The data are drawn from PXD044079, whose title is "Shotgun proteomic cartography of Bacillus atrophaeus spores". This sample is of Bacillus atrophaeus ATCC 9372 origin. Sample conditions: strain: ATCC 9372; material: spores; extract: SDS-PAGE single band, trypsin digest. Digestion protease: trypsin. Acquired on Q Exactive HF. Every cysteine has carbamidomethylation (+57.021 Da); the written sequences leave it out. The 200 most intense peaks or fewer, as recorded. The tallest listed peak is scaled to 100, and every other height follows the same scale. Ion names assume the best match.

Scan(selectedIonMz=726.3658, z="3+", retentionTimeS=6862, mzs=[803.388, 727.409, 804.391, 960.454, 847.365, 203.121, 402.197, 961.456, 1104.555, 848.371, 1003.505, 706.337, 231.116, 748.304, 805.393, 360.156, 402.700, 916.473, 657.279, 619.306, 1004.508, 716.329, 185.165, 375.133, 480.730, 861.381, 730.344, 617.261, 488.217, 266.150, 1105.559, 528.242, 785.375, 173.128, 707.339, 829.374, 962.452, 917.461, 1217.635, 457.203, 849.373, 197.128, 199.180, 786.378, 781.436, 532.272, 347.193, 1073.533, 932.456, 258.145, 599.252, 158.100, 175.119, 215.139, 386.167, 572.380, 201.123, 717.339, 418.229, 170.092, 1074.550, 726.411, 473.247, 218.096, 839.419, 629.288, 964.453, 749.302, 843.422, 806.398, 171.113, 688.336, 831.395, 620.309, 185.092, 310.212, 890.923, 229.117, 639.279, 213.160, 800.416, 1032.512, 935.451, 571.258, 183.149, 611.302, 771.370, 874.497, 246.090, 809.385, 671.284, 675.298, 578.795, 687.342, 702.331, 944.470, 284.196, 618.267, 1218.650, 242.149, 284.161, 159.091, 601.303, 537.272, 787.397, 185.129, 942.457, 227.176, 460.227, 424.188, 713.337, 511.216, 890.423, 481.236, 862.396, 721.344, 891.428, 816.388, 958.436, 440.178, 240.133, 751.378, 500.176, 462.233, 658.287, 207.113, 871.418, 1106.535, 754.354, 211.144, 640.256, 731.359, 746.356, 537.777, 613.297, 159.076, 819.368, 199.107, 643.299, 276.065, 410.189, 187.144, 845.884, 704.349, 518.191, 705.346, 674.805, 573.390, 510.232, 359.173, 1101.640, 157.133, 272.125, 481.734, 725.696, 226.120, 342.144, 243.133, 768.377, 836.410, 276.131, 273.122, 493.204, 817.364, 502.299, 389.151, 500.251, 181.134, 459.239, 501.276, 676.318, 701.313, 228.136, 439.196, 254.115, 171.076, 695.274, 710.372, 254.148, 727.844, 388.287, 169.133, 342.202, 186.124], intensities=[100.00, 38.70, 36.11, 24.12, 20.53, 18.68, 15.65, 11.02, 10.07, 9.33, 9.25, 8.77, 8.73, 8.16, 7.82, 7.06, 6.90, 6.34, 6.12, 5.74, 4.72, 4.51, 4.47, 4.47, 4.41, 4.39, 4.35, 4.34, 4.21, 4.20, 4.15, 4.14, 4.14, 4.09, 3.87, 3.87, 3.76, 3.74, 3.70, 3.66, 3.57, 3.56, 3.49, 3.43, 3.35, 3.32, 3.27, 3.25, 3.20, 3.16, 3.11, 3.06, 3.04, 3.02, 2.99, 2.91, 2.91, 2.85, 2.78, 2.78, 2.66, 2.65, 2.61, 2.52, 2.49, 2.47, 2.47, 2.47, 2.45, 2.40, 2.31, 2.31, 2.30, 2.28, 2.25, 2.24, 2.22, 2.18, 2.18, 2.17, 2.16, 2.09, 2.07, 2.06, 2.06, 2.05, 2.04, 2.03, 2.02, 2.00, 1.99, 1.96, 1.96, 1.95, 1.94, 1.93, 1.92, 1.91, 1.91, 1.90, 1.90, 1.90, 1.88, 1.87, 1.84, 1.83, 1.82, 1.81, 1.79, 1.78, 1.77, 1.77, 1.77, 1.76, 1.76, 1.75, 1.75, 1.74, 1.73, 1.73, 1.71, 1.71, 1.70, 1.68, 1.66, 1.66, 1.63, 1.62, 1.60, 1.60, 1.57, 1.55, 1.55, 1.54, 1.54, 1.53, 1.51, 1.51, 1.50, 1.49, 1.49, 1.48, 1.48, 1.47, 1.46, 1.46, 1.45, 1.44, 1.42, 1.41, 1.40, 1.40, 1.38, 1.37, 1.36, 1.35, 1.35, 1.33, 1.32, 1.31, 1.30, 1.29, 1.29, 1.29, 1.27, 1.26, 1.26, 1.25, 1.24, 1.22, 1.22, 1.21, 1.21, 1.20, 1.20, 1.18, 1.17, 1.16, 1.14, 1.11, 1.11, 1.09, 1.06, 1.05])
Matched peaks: {"173.128": "internal SL-CO", "183.149": "internal LP-CO", "185.092": "internal PS", "185.165": "internal VI-CO", "187.144": "internal LT-CO", "197.128": "internal LT-H2O", "199.180": "internal IL-CO", "201.123": "internal SL", "203.121": "a2", "211.144": "internal LP", "213.160": "internal VI", "215.139": "internal LT", "227.176": "internal IL", "229.117": "internal VE", "231.116": "b2", "243.133": "internal EL", "254.115": "internal PSS-H2O", "258.145": "y2-H2O", "272.125": "internal PSS", "273.122": "internal SNA", "276.065": "internal CD", "342.144": "b3-H2O", "342.202": "internal VEL", "347.193": "y3", "360.156": "b3", "375.133": "internal CDV", "386.167": "internal PSSN", "389.151": "internal LCD", "402.197": "y8(2+)", "402.700": "y8(2+) M+1", "418.229": "y4", "457.203": "internal PSSNA", "473.247": "b4", "488.217": "internal LCDV", "518.191": "internal ELCD", "528.242": "internal PSSNAA", "532.272": "y5", "601.303": "y6-H2O", "619.306": "y6", "620.309": "y6 M+1", "688.336": "y7-H2O", "706.337": "y7", "707.339": "y7 M+1", "748.304": "b6", "749.302": "b6 M+1", "785.375": "y8-H2O", "786.378": "y8-H2O M+1", "803.388": "y8", "804.391": "y8 M+1", "805.393": "y8 M+2", "806.398": "y8 M+3", "819.368": "a7", "847.365": "b7", "848.371": "b7 M+1", "849.373": "b7 M+2", "916.473": "y9", "932.456": "a8", "960.454": "b8", "961.456": "b8 M+1", "962.452": "b8 M+2", "1003.505": "y10", "1004.508": "y10 M+1", "1073.533": "b9", "1104.555": "y11", "1105.559": "y11 M+1", "1217.635": "y12"}
First choice: MVELCDVILTSLPSSNAAEK (confident, 99%)
Formula: C92H157N23O33S2
Monoisotopic mass: 2176.0756 Da
Error: +0.0 ppm
Matched intensity: 62%
Backbone bonds with an ion: 15 of 19
Source protein: 3-hydroxyisobutyrate dehydrogenase (BATR1942_02815, A0ABM5LUM6)
Protein positions: 54-73
Organism: Bacillus atrophaeus
Residues whose order the peaks leave open: M1-V2, C5-D6, A18-K20